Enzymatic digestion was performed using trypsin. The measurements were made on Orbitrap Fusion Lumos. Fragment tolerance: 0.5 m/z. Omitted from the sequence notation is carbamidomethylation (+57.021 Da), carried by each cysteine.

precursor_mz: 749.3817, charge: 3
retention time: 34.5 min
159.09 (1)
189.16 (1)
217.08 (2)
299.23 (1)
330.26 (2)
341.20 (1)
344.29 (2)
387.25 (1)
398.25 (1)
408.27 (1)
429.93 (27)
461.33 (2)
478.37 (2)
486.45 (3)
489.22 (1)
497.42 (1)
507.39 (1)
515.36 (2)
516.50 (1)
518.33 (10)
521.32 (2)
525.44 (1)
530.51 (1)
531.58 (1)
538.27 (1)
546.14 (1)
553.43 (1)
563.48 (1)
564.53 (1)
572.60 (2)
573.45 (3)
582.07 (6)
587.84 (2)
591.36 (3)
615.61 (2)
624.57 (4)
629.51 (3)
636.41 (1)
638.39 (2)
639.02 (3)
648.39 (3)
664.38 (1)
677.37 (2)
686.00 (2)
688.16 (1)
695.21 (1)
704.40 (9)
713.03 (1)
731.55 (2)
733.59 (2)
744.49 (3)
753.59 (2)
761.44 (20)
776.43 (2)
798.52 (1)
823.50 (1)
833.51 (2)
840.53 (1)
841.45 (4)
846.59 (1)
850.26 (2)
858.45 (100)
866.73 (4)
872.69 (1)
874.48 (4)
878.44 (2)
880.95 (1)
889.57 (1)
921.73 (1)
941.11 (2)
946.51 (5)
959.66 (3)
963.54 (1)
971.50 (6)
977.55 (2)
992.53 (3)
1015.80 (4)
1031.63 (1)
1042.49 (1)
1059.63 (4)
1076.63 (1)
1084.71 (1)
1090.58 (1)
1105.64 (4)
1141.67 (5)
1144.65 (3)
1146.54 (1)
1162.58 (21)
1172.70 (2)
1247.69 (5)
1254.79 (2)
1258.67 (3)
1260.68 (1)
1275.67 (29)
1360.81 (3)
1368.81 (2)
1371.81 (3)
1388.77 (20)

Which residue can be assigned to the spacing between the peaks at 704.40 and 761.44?
Difference 57.04, in line with glycine (G) (residue mass 57.02).

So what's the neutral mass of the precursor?
(m/z − 1.00728) × 3 = 2245.123 Da.

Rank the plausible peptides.
- SELGQPEHNLGLLPGWGGTQR	very strong, 99%

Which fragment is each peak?
217.08 -> b(2), 429.93 -> y(8) 2+, 486.45 -> y(9) 2+, 518.33 -> y(5), 582.07 -> b(11) 2+, 629.51 -> b(12)-H2O 2+, 638.39 -> b(12) 2+, 686.00 -> b(13)-H2O 2+, 704.40 -> y(6), 753.59 -> y(14) 2+, 761.44 -> y(7), 841.45 -> y(8)-NH3, 858.45 -> y(8), 866.73 -> y(16) 2+, 971.50 -> y(9), 992.53 -> b(9), 1015.80 -> y(19) 2+, 1105.64 -> b(10), 1141.67 -> y(11), 1144.65 -> b(11)-H2O, 1162.58 -> b(11), 1258.67 -> b(12)-NH3, 1275.67 -> b(12), 1371.81 -> b(13)-NH3, 1388.77 -> b(13)

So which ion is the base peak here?
Assignment for m/z 858.45: y(8), i.e. the last 8 residues (PGWGGTQR), charge 1+.